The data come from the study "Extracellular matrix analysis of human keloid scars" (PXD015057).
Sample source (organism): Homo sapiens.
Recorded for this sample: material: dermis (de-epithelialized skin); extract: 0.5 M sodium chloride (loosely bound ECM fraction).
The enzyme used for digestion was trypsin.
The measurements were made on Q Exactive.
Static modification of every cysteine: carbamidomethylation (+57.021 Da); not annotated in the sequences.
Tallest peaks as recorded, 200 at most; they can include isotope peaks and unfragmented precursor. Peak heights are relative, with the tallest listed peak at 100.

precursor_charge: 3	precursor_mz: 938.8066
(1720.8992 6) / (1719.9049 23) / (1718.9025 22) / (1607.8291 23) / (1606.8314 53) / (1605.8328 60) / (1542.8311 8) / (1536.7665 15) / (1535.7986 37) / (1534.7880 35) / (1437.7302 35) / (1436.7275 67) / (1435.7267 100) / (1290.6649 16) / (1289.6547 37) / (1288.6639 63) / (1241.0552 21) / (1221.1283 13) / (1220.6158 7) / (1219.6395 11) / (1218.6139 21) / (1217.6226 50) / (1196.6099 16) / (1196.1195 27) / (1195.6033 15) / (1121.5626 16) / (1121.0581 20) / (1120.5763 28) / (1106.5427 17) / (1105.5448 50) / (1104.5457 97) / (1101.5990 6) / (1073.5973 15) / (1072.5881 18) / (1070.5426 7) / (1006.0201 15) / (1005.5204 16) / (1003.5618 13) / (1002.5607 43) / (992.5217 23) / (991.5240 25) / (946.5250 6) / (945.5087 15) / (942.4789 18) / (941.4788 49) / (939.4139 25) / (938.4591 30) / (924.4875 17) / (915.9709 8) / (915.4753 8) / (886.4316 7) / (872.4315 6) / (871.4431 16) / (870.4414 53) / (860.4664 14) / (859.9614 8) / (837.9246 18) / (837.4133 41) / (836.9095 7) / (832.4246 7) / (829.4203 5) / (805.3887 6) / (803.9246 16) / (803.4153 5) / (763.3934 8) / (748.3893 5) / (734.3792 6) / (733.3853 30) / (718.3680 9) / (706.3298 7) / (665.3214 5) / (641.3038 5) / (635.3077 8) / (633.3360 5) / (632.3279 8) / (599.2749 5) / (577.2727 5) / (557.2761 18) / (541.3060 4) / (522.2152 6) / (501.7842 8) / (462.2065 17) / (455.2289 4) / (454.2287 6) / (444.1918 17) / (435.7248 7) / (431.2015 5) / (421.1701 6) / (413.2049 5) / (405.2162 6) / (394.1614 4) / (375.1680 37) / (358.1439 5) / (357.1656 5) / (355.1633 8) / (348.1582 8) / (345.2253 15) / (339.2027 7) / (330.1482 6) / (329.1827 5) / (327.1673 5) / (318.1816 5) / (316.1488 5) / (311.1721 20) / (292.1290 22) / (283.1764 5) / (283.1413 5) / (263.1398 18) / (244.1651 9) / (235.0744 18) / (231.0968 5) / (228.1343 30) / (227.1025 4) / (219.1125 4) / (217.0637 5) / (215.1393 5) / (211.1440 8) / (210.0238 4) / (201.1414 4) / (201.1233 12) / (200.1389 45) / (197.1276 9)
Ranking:
1) NLM(+15.99)SLTEYQIAVFAIYAHTASEGLR: secure, 99%
Chemical formula: C126H196N32O39S | Share of listed intensity explained: 64% | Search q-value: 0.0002 | Source protein: Collagen alpha-1(XIV) chain (COL14A1, Q05707) | Position in protein: 411-435 | Organism: Homo sapiens | Observed mass: 2813.398 Da
Assigned peaks: 1435.7267 y13; 1104.5457 y10; 1436.7275 y13 13C; 1288.6639 y12; 1605.8328 y15; 870.4414 y8; 1606.8314 y15 13C; 1217.6226 y11; 1105.5448 y10 13C; 941.4788 y9; 200.1389 a2; 1535.7986 y14 13C; 375.1680 b3; 1437.7302 y13 13C2; 1534.7880 y14; 228.1343 b2; 733.3853 y7; 1120.5763 y20(2+); 1607.8291 y15 13C2; 1719.9049 y16 13C; 1718.9025 y16; 292.1290 int(YQ); 311.1721 b3-CH4SO; 942.4789 y9 13C; 235.0744 int(M(+15.99)S); 557.2761 b5-H2O; 1106.5427 y10 13C2; 462.2065 b4; 444.1918 b4-H2O; 1005.5204 y18(2+); 871.4431 y8 13C; 345.2253 y3; 1006.0201 y18(2+) 13C; 860.4664 y16(2+) 13C; 201.1233 int(SL); 718.3680 y13(2+); 197.1276 int(LT-H2O); 915.4753 y17-NH3(2+); 632.3279 y6; 348.1582 int(LM(+15.99)S); 915.9709 y17-NH3(2+) 13C; 859.9614 y16(2+); 1220.6158 y22(2+); 435.7248 y8(2+); 1720.8992 y16 13C2; 330.1482 int(LM(+15.99)S-H2O); 805.3887 b7; 421.1701 int(EYQ); 522.2152 int(TEYQ); 215.1393 int(LT); 318.1816 int(AVF); 803.4153 y15(2+); 231.0968 int(TE); 358.1439 b3-NH3; 217.0637 int(M(+15.99)S-H2O); 633.3360 y6 13C; 357.1656 b3-H2O; 394.1614 int(TEY); 219.1125 int(FA); 201.1414 a2 13C